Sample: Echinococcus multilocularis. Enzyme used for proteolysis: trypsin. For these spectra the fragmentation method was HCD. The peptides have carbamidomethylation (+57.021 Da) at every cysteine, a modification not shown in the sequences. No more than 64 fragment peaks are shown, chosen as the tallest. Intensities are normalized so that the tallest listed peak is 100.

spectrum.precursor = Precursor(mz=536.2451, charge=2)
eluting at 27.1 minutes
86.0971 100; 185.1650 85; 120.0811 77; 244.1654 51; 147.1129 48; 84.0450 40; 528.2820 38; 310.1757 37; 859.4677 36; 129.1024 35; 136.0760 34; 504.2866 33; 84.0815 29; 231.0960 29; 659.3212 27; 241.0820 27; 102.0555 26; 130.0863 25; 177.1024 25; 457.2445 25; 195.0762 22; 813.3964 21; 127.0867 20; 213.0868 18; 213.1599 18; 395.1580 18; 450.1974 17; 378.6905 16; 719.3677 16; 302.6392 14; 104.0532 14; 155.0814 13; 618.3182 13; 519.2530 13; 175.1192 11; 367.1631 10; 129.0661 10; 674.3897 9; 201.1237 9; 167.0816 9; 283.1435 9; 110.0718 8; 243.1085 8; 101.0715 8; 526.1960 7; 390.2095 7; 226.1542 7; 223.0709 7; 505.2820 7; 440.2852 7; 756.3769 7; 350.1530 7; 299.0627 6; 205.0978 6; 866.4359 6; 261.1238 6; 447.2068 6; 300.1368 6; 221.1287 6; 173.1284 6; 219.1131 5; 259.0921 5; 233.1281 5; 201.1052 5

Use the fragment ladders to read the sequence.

For the precursor at m/z 536.2451 in charge state 2+, the neutral mass is 1070.476 Da.

For the y series, read from the C-terminus and start from water plus a proton (19.018):
y1 147.1129: +128.0951 = K
y2 310.1757: +163.0628 = Y
y3 457.2445: +147.0688 = F
y4 528.2820: +71.0375 = A
y5 659.3212: +131.0392 = M
y6 756.3769: +97.0557 = P
y7 813.3964: +57.0195 = G
Step from the last y ion to MH+: 258.09 = perhaps E + E

Sequence with mass gaps: (258.09 Da)GPMAFYK.

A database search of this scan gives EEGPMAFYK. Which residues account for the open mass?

- EE: calculated 258.085, observed 258.09
Peptide mass: 1070.474 Da (calculated).

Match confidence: 99%
Assigned peaks: imm F = 120.0811, y1 = 147.1129, imm E-18 = 84.0450, y4 = 528.2820, y2 = 310.1757, y1-18 = 129.1024, imm Y = 136.0760, imm K-17 = 84.0815, a2 = 231.0960, y5 = 659.3212, b2-18 = 241.0820, a1 = 102.0555, y1-17 = 130.0863, y3 = 457.2445, y7 = 813.3964, b4-18 = 395.1580, y6^2 = 378.6905, imm M = 104.0532, b5-18 = 526.1960, y6 = 756.3769, internal MAF = 350.1530, internal PMAF = 447.2068, internal PMA = 300.1368, b2 = 259.0921
Likely co-fragmented peptide: GFFTVEQSR, 2+, precursor 535.77. Ions: y1 = 175.1192, b2 = 205.0978, y3 = 390.2095, y4 = 519.2530, y5 = 618.3182, y6 = 719.3677, y7 = 866.4359